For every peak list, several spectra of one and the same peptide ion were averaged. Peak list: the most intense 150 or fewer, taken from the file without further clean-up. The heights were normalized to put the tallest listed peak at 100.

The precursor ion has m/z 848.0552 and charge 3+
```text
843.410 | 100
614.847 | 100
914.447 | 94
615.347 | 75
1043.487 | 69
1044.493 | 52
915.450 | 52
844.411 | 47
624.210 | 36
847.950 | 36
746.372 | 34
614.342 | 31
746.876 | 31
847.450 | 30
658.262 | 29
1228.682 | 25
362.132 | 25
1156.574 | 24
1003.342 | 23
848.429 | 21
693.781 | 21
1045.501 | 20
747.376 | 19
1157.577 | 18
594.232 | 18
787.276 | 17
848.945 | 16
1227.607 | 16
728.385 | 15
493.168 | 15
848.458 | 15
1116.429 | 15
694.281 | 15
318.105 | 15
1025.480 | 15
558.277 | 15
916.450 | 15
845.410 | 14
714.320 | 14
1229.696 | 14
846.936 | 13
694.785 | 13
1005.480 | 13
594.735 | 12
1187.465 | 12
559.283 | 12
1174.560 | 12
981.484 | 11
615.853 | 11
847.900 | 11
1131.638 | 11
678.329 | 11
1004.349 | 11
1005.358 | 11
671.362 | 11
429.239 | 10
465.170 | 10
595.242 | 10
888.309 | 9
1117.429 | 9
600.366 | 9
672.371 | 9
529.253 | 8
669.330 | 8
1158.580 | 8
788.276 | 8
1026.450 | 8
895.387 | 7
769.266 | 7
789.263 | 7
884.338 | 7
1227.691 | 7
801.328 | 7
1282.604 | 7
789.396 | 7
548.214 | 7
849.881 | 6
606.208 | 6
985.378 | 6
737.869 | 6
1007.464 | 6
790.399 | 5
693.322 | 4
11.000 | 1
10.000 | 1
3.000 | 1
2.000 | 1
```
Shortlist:
1. TMEMMYTDIAQALEAN[Deamidated]GIEANPK [0.99]
Mods: deamidation on N16; Elemental formula: C107H172N26O39S3; Theoretical neutral mass: 2541.1437 Da; Share of listed intensity explained: 51%; Backbone bonds with an ion: 17 of 22; Source protein: Phospholipase D alpha 1 (PLD1, Q43270); Residues: 596-618; Taxon: Zea mays; Residues whose order the peaks leave open: T1-E3, A20-K23
Labelled peaks:
y8+ 843.410
y9+ 914.447
y10+ 1043.487
y10+ isotope 1044.493
y9+ isotope 915.450
y8+ isotope 844.411
b5+ 624.210
b3+ 362.132
y11+ 1156.574
b8+ 1003.342
y10+ 2nd isotope 1045.501
y11+ isotope 1157.577
b6+ 787.276
y12+ 1227.607
y7+ 728.385
b4+ 493.168
b9+ 1116.429
y19++ 1025.480
y5+ 558.277
y9+ 2nd isotope 916.450
y8+ 2nd isotope 845.410
b10+ 1187.465
y13++ 678.329
b8+ isotope 1004.349
b8+ 2nd isotope 1005.358
y6+ 671.362
y4+ 429.239
a4+ 465.170
b7+ 888.309
b9+ isotope 1117.429
y6+ isotope 672.371
y13-H2O++ 669.330
y11+ 2nd isotope 1158.580
b6+ isotope 788.276
y10-NH3+ 1026.450
b6-H2O+ 769.266
b5-H2O+ 606.208

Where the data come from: In terms of species, the sample is from Zea mays. The spectra were recorded with CID fragmentation.